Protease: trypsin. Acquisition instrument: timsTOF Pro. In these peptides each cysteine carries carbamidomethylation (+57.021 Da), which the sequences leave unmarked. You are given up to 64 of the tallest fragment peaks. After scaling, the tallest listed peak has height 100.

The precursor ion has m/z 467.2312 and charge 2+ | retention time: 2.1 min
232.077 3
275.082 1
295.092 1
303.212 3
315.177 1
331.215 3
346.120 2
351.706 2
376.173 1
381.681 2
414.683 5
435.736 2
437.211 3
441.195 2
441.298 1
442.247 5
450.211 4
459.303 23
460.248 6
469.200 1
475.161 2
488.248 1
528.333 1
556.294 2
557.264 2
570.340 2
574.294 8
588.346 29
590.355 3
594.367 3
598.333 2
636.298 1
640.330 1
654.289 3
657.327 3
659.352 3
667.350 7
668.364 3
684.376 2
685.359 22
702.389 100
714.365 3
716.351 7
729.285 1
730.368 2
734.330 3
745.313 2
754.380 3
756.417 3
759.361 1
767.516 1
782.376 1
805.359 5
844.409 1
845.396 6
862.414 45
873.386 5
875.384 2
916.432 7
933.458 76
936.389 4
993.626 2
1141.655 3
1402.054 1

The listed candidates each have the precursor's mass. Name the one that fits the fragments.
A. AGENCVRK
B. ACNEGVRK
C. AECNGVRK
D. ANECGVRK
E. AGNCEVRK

Choose B, ACNEGVRK.

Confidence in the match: 0.99
Fragment matches:
y2 303.212
y4 459.303
y5 588.346
y6 702.389
y7 862.414
b2 232.077
b3 346.120
b4 475.161
y5-H2O 570.340
y6-H2O 684.376
y6-NH3 685.359
y7-H2O 844.409
y7-NH3 845.396
precursor 933.458
CN internal 275.082